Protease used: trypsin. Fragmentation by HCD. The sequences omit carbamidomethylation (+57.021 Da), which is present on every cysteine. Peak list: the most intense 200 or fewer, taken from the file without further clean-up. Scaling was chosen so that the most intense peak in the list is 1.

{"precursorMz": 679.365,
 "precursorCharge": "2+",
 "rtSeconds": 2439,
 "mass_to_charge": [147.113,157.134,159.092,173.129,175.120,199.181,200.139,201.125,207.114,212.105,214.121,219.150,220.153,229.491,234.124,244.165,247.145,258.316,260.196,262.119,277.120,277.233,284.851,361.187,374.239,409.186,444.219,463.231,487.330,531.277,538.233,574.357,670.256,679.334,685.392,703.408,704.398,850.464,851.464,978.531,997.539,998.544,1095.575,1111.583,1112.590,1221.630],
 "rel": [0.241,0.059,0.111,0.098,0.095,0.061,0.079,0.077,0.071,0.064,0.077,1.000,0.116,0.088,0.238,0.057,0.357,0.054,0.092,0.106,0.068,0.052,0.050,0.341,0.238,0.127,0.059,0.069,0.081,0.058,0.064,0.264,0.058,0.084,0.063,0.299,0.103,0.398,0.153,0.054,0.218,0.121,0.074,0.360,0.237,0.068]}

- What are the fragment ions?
  219.150  a2
850.464  y7
1111.583  y9
247.145  b2
361.187  b3
703.408  y6
574.357  y5
147.113  y1
234.124  internal-NF-CO
374.239  y3
1112.590  y9 M+1
997.539  y8
851.464  y7 M+1
409.186  internal-NFF
998.544  y8 M+1
220.153  a2 M+1
262.119  internal-NF
173.129  internal-SI-CO
260.196  y2
487.330  y4
201.125  internal-SI
214.121  internal-VN
277.120  internal-FE
538.233  internal-NFFE
685.392  y6-H2O

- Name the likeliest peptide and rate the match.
  1) FVNFFESINIK - 0.99

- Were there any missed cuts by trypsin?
  No missed cleavages.

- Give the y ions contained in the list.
  y1, y2, y3, y4, y5, y6, y7, y8 and y9.

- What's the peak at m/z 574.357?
  The ion y5 gives the peak at m/z 574.357; it corresponds to the last 5 residues (SINIK), charge 1+.